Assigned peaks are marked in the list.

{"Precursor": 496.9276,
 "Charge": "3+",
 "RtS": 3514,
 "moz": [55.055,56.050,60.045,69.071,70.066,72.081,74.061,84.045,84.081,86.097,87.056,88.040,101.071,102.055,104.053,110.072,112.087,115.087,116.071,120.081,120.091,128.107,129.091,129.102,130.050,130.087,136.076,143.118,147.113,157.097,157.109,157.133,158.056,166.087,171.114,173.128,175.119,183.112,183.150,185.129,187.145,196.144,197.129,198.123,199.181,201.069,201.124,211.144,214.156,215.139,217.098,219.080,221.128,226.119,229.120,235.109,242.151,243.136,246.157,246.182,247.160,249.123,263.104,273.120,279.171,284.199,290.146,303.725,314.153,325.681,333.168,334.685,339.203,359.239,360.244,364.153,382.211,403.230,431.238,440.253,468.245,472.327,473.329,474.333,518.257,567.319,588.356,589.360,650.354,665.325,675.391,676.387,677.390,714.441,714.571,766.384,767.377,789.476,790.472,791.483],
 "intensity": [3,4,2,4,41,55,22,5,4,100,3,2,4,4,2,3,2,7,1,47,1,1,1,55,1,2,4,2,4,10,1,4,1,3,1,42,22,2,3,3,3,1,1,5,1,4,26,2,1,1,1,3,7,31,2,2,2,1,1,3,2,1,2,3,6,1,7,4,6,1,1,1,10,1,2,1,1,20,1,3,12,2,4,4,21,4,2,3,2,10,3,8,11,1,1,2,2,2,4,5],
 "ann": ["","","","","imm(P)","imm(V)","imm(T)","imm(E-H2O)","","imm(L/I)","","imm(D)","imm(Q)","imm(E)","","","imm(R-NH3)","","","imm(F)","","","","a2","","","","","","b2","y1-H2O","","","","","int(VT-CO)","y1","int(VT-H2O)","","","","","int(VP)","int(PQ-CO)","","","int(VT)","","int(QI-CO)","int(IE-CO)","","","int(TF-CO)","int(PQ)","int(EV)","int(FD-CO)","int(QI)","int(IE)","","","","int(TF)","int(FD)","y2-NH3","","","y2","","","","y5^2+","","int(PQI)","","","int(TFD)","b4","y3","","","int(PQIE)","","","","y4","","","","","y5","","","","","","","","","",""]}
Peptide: GVPQIEVTFDIDR
Chance of being right: 99%
Modified residues: none
Chemical formula: C66H105N17O22
Bond coverage: 7 of 12
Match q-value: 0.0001
Protein match: Chaperone protein DnaK (dnaK, A0ABN9YJH5)
Species: Fructobacillus tropaeoli
Order not fixed by the main ion series: G1-V2, P3-Q4, I5-T8

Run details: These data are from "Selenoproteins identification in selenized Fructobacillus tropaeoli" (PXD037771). Sample organism: Fructobacillus tropaeoli. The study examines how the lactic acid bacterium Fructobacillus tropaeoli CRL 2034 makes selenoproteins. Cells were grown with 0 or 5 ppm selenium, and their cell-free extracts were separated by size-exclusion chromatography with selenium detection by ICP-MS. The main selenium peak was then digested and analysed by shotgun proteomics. Proteins were subjected to digestion with trypsin. Recorded with HCD fragmentation (instrument: Q Exactive HF).